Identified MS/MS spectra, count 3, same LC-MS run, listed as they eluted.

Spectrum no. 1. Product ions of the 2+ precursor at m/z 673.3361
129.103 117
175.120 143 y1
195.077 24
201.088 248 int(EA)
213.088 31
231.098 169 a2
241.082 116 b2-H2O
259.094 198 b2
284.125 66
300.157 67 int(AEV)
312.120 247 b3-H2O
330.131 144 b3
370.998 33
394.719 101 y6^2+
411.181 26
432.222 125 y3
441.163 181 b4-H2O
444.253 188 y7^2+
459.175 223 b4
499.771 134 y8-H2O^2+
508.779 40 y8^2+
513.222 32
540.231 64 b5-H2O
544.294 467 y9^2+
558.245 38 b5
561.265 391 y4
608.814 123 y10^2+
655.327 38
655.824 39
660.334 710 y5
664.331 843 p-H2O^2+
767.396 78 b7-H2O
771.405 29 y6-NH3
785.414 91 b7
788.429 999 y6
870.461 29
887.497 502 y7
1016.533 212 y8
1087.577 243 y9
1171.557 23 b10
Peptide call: EEAEVKVEQER [high]
Chemical formula: C55H92N16O23 | Monoisotopic mass: 1344.6521 Da | Taxon: Homo sapiens

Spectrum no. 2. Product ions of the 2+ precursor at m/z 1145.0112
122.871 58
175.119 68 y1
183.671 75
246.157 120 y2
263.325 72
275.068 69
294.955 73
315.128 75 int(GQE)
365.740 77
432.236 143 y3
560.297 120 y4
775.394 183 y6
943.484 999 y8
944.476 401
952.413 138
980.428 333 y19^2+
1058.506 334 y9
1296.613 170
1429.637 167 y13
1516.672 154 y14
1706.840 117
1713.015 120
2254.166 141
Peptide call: ESLGPDSSSGGQEDPASQQWAR [fairly high]
Chemical formula: C93H141N29O39 | Monoisotopic mass: 2287.9941 Da | Taxon: Homo sapiens

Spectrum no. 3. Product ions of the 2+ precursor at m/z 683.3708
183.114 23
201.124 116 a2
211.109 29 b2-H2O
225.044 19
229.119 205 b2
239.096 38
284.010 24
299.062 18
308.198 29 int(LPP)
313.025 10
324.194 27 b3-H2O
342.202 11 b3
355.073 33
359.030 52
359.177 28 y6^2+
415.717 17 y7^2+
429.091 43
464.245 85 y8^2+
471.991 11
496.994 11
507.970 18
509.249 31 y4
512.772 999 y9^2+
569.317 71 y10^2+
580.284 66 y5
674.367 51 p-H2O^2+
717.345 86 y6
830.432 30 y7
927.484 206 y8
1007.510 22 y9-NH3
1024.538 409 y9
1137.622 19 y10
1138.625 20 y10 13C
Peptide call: EVLPPIHAYGNR [high]
Chemical formula: C62H96N18O17 | Monoisotopic mass: 1364.7201 Da | Taxon: Homo sapiens

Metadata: The sample material stems from Homo sapiens. Proteolysis was carried out with trypsin. The technique used to fragment the peptides was HCD.